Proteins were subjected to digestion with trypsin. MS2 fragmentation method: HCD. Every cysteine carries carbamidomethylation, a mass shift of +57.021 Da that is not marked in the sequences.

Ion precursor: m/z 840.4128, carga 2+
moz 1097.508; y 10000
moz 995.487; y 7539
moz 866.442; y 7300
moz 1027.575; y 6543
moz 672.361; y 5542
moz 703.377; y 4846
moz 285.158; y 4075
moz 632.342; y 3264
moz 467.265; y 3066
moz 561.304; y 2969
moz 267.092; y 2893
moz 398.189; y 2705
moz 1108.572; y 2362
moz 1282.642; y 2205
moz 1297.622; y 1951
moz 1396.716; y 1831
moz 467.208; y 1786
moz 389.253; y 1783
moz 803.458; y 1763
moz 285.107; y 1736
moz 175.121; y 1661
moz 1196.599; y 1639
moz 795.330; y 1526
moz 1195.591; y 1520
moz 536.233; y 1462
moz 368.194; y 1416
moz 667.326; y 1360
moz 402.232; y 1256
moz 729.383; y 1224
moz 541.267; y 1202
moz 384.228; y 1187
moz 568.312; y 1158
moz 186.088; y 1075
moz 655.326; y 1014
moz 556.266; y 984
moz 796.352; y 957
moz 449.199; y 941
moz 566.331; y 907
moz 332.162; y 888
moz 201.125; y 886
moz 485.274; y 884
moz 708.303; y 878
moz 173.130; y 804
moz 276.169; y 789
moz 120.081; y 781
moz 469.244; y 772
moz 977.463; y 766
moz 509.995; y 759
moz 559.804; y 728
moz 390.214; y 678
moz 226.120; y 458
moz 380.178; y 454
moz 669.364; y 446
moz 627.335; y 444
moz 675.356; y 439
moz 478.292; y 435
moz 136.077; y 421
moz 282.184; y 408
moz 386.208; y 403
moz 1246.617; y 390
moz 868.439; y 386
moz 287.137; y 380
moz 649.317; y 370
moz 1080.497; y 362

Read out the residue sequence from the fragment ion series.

The precursor at m/z 840.4128, charge 2+, has a neutral mass of 1678.811 Da.

y series | from C-terminus | start H2O + H+ (19.018):
y1 175.121: +156.103 = R
y2 276.169: +101.048 = T
y3 389.253: +113.084 = L/I
y5 561.304: +172.051 = tentatively D + G, order unknown
y6 632.342: +71.038 = A
y7 703.377: +71.035 = A
y8 866.442: +163.065 = Y
y9 995.487: +129.045 = E
y10 1108.572: +113.085 = L/I
y12 1282.642: +174.070 = a mass that would fit S + S
From: last y ion; to: whole peptide (MH+); difference: 397.18 = a gap that this step does not resolve

Start at 1.007 (a proton) and follow the b series from the N-terminus:
b2 285.107: +284.100 = tentatively H + M(+15.99), order unknown
b3 398.189: +113.082 = L/I

The steps fix [gap 284.100]L[gap 174.070]LEYAA[gap 172.051]LTR, where a mass stands for residues that they leave open. Read L as L or I.

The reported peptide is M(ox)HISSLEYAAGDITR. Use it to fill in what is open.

284.100 Da is M(ox)H, whose residues add up to 284.094.
174.070 Da is SS, whose residues add up to 174.064.
172.051 Da is GD, whose residues add up to 172.048.
Calculated mass 1678.798 Da; observed 1678.811 Da.

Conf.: 99%
Peak labels: 175.12 is y(1), 276.17 is y(2), 389.25 is y(3), 561.30 is y(5), 632.34 is y(6), 703.38 is y(7), 866.44 is y(8), 995.49 is y(9), 1108.57 is y(10), 1282.64 is y(12), 285.11 is b(2), 398.19 is b(3), 267.09 is b(2)-H2O, 380.18 is b(3)-H2O, 467.21 is b(4)-H2O, 667.33 is b(6)-H2O, 173.13 is internal IS-CO, 201.13 is internal IS, 136.08 is imm Y